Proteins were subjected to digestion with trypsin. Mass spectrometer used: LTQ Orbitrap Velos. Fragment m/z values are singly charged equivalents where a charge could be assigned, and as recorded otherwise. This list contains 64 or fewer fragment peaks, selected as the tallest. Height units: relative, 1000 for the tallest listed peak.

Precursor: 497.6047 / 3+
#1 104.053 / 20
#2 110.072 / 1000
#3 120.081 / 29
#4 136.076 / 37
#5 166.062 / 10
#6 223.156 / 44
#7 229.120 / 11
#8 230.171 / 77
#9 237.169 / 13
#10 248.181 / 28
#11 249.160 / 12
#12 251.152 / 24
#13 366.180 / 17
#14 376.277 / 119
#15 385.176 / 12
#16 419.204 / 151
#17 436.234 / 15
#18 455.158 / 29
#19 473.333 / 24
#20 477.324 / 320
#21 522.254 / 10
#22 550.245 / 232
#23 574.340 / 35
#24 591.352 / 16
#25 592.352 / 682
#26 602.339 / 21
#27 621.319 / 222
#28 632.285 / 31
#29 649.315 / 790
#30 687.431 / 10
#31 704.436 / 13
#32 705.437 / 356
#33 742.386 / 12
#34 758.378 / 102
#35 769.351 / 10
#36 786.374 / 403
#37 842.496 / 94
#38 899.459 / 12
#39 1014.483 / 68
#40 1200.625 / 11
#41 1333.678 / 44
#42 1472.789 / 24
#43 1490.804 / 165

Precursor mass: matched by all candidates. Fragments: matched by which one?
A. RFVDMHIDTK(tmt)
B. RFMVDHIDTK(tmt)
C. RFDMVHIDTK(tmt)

C

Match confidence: secure
Labelled peaks: {"104.053": "immonium M", "110.072": "immonium H", "120.081": "immonium F", "223.156": "internal HI-CO", "229.120": "internal ID", "230.171": "whole tag", "251.152": "internal HI", "366.180": "internal HID", "376.277": "y1", "385.176": "b6-NH3 2+", "419.204": "b3", "477.324": "y2", "522.254": "a4", "550.245": "b4", "574.340": "y3-H2O", "592.352": "y3", "621.319": "a5", "632.285": "b5-NH3", "649.315": "b5", "687.431": "y4-H2O", "705.437": "y4", "758.378": "a6", "769.351": "b6-NH3", "786.374": "b6", "842.496": "y5", "899.459": "b7", "1014.483": "b8", "1490.804": "prec"}